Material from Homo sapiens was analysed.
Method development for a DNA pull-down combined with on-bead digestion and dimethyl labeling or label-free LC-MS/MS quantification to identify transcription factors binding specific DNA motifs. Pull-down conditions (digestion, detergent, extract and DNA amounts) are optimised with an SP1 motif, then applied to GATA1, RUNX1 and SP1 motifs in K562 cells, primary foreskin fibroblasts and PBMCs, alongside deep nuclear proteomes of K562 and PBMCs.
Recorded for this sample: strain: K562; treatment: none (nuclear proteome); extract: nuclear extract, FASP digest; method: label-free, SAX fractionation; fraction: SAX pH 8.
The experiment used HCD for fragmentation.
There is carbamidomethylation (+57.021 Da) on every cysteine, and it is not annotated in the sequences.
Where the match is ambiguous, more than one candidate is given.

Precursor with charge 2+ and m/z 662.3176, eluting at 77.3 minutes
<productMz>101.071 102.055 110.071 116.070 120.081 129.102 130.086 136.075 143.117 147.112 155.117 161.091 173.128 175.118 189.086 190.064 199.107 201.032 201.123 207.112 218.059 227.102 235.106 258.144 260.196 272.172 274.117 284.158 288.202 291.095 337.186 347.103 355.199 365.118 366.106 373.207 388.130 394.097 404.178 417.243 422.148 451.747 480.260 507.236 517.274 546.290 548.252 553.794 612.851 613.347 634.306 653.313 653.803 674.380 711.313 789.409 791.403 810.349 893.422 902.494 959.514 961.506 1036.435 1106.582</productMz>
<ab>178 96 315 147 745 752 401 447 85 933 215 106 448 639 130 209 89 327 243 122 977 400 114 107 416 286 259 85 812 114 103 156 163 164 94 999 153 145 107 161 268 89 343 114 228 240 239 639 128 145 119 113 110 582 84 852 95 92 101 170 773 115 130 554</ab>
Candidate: GCFGIDKEELR 90%
Mods: only the fixed ones
Precursor mass error: -6.2 ppm
Intensity explained: 46%
Bond coverage: 9 of 10
Protein match: General transcription factor 3C polypeptide 1 (GTF3C1, Q12789)
Taxon: Homo sapiens
Observed mass: 1322.621 Da
Peak identities: {"175.118": "y(1)", "288.202": "y(2)", "417.243": "y(3)", "546.290": "y(4)", "674.380": "y(5)", "789.409": "y(6)", "902.494": "y(7)", "451.747": "y(7)++", "959.514": "y(8)", "480.260": "y(8)++", "1106.582": "y(9)", "553.794": "y(9)++", "218.059": "b(2)", "422.148": "b(4)", "1036.435": "b(9)", "190.064": "a(2)", "653.313": "prec-H2O++", "653.803": "prec-NH3++", "258.144": "int. KE", "102.055": "E immonium", "120.081": "F immonium"}